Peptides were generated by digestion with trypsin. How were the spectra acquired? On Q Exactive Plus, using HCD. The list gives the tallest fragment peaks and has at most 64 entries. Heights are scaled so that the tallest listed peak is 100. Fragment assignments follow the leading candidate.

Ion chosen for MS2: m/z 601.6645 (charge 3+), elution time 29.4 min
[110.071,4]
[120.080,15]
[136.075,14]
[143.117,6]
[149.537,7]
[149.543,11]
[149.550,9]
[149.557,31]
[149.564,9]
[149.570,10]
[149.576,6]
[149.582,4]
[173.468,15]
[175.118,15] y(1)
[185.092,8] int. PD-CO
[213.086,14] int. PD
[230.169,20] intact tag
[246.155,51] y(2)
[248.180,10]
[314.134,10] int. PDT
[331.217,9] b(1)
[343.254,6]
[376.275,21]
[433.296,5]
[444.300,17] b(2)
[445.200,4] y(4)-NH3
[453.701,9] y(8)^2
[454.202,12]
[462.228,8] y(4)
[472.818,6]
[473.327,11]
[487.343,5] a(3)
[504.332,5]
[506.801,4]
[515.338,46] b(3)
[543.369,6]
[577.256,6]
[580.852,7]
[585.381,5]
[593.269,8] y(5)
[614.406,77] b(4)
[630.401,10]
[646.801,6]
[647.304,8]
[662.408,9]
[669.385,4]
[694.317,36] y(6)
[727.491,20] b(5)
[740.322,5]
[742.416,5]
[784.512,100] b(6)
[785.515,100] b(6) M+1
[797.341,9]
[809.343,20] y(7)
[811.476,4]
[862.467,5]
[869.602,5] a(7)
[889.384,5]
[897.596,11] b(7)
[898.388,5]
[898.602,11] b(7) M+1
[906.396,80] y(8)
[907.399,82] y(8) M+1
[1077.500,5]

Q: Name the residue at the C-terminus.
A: That is arginine (R).

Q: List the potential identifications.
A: {"[+229.1629]-TIAVLGIPDTMTDAR": 0.99}

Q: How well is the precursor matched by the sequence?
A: -5.2 ppm, based on a calculated m/z of 601.6676.